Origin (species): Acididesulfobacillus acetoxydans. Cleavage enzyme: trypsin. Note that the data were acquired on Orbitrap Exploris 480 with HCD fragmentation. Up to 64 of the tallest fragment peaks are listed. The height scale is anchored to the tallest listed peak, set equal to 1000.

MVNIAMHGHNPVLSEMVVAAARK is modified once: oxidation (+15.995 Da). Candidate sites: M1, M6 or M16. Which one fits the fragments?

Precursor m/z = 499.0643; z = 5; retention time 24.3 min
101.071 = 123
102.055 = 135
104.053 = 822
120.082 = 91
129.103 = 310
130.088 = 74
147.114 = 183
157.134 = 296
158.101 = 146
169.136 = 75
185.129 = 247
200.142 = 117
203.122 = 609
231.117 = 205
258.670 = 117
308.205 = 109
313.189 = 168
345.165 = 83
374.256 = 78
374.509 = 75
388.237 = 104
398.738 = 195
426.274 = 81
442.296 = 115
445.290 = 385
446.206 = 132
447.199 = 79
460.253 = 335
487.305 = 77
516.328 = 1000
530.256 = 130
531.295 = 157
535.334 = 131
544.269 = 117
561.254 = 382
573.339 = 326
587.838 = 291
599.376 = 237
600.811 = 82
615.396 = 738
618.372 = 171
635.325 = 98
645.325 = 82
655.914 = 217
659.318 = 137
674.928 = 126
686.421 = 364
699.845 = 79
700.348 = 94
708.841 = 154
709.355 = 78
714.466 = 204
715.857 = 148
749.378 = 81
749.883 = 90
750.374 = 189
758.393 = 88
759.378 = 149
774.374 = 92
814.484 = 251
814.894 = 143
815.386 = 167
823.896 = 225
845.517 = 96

The site turns out to be M6: MVNIAM(ox)HGHNPVLSEMVVAAARK. For b2+ at 231.117 and b3+ at 345.165, M6 gives a match and placement on M1 gives none. Localization to M6 is in line with b10++ at 561.254, y11++ at 587.838 and b15++ at 823.896; localization to M16 is not.

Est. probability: 0.98
Explained peaks:
immonium E 102.06
immonium M 104.05
y1-H2O+ 129.10
y1-NH3+ 130.09
y1+ 147.11
a2+ 203.12
b2+ 231.12
y5++ 258.67
y6++ 308.21
b3+ 345.17
y3+ 374.26
b10+++ 374.51
y4+ 445.29
y5+ 516.33
y10++ 531.30
b10++ 561.25
y11++ 587.84
y6+ 615.40
b12++ 659.32
y7+ 714.47
b13++ 715.86
b7-CH4SO+ 749.38
b14-H2O++ 750.37
b14++ 759.38
b15-H2O++ 814.89
b15-NH3++ 815.39
b15++ 823.90
y8+ 845.52
Looks chimeric with: ALQILGVER (2+, m/z 499.81): b2+ 185.13, b3+ 313.19, b4+ 426.27, y4+ 460.25, y5+ 573.34, y6+ 686.42, y7+ 814.48